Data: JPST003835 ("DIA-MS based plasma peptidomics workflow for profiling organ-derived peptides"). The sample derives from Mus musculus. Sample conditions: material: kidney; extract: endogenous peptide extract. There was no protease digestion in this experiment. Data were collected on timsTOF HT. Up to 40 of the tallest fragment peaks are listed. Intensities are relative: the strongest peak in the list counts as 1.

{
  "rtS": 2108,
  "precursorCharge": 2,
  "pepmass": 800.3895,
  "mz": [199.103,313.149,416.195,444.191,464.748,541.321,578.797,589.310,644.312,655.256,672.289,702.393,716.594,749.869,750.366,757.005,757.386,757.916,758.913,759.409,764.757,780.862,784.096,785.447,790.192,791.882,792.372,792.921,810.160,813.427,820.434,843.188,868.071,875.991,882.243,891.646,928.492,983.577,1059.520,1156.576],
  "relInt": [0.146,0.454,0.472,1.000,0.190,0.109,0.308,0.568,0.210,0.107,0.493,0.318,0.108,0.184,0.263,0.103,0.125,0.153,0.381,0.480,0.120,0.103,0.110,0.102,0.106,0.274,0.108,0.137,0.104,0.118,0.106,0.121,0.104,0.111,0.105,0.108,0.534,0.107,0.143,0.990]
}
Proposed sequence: TPNMPMPELPRPYG
Est. probability: 99%
Lower-ranked matches: none found
Calculated monoisotopic mass: 1598.7585 Da | Share of listed intensity explained: 67% | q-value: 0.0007 | Measured neutral mass: 1598.764 Da
Identified fragments: {"b3": 313.149, "a4": 416.195, "b4": 444.191, "y8^2+": 464.748, "y10^2+": 578.797, "y5": 589.310, "y11^2+": 644.312, "b6-NH3": 655.256, "b6": 672.289, "y6": 702.393, "y13^2+": 749.869, "y13^2+ M+1": 750.366, "parent-NH3^2+": 791.882, "y7-H2O": 813.427, "y8": 928.492, "y9": 1059.520, "y10": 1156.576}